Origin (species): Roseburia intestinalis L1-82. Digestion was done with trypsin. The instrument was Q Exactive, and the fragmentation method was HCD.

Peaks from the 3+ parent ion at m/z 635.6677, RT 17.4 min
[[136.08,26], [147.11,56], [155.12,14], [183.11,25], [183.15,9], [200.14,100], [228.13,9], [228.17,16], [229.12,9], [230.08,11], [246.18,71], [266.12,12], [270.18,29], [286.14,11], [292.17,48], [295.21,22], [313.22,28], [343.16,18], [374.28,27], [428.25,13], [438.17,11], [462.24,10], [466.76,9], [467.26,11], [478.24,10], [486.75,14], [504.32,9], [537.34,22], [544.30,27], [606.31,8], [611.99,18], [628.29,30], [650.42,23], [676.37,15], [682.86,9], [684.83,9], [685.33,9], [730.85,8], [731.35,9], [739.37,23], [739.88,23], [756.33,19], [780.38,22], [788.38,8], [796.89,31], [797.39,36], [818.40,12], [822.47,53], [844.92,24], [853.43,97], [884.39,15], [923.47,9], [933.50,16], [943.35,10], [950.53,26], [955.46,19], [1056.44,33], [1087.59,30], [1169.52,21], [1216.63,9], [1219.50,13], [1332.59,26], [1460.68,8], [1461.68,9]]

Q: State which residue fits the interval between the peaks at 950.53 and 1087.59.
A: Between the peaks lies a gap of 137.06, matching histidine (H), for which the residue mass is 137.06.

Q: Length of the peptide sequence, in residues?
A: The peptide has 16 residues.

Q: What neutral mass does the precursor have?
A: From (m/z − 1.00728) × 3 we get 1903.981 Da.

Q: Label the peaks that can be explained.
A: 136.08 imm. Y; 147.11 y_1; 183.11 b_2-NH3; 200.14 b_2; 228.17 y_2-H2O; 229.12 int LD; 230.08 int DN; 246.18 y_2; 266.12 int HQ; 286.14 int GDI; 292.17 int YK; 295.21 b_3-H2O; 313.22 b_3; 343.16 int LDN; 374.28 y_3; 428.25 b_4; 438.17 int HQGD; 466.76 y_8-H2O++; 467.26 y_8-NH3++; 478.24 b_8++; 504.32 int IYKV; 537.34 y_4; 544.30 y_9++; 611.99 y_15+++; 628.29 b_11++; 650.42 y_5; 684.83 b_12++; 685.33 b_12++ iso1; 739.37 y_12++; 739.88 y_12++ iso1; 788.38 y_13-NH3++; 796.89 y_13++; 797.39 y_13++ iso1; 818.40 b_7; 822.47 y_7; 844.92 y_14-NH3++; 853.43 y_14++; 933.50 y_8-NH3; 950.53 y_8; 955.46 b_8; 1087.59 y_9; 1216.63 y_10

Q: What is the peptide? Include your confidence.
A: {"AKLDNFEHQGDIYKVK": "near certain, 99%"}